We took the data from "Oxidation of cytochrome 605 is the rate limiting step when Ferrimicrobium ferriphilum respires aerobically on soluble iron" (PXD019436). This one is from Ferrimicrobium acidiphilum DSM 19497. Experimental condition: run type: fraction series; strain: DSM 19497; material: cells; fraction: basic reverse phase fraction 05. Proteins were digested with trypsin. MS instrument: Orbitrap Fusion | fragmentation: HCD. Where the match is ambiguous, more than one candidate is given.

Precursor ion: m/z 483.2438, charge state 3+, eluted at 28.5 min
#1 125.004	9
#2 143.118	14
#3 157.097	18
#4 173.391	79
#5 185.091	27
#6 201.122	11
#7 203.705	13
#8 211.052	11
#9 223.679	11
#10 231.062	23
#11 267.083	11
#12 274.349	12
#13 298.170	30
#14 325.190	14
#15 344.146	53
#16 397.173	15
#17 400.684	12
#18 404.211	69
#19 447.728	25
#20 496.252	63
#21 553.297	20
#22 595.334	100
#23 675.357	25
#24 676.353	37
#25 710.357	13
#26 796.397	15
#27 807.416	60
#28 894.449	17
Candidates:
- DDLLPSPDPVSHR - secure
Mods: none | Molecular formula: C62H98N18O22 | Calculated mass: 1446.7103 Da | Precursor error: -0.5 ppm | Share of listed intensity explained: 58% | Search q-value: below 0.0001 | From protein: Triosephosphate isomerase (tpiA, A0A0D8FUA2) | Residues: 6-18 | Organism: Ferrimicrobium acidiphilum | Measured neutral mass: 1446.710 Da | Termini: one end was not made by the enzyme | Residues the ladder does not order: P9-R13
Annotation: 231.062: b2, 298.170: y5++, 344.146: b3, 397.173: int(PSPD), 404.211: y7++, 447.728: y8++, 496.252: y9++, 595.334: y5, 710.357: y6, 807.416: y7, 894.449: y8